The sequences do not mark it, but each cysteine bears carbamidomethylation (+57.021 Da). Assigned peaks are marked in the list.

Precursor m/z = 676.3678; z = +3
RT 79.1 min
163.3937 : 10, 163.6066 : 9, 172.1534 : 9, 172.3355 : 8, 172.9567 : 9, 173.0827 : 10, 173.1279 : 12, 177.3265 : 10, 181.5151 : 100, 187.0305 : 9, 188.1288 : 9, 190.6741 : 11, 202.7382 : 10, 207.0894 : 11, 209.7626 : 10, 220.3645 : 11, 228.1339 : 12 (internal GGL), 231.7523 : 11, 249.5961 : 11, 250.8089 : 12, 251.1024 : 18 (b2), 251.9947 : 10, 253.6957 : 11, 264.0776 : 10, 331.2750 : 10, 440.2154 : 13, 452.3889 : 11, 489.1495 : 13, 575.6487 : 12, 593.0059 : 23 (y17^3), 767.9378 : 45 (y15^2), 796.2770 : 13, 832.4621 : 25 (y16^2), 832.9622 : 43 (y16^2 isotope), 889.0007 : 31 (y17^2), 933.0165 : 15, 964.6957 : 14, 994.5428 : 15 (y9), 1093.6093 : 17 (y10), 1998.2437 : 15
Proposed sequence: YSLEGGLTLVQAIAHEGLR
Est. probability: 90%
Modified residues: none
Chemical formula: C90H147N25O28
Monoisotopic mass: 2026.0847 Da
Precursor mass error: -1.6 ppm
Share of listed intensity explained: 35%
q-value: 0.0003
Measured neutral mass: 2026.082 Da

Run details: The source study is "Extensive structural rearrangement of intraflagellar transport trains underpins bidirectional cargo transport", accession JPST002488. Sampled organism(s): Chlamydomonas reinhardtii. Recorded for this sample: strain: CC-4422 (dhc1b-3, mt+); genotype: dhc1b-3 temperature-sensitive dynein-2 heavy chain mutant; material: cilia; treatment: 34 °C for 10 hours, in situ DSSO cross-linking; medium: Tris-acetate-phosphate (TAP); extract: DSSO cross-linked peptides, size exclusion chromatography fraction; fraction: SEC C4. Proteins were cut into peptides with trypsin. Tandem mass spectra were obtained on Orbitrap Eclipse.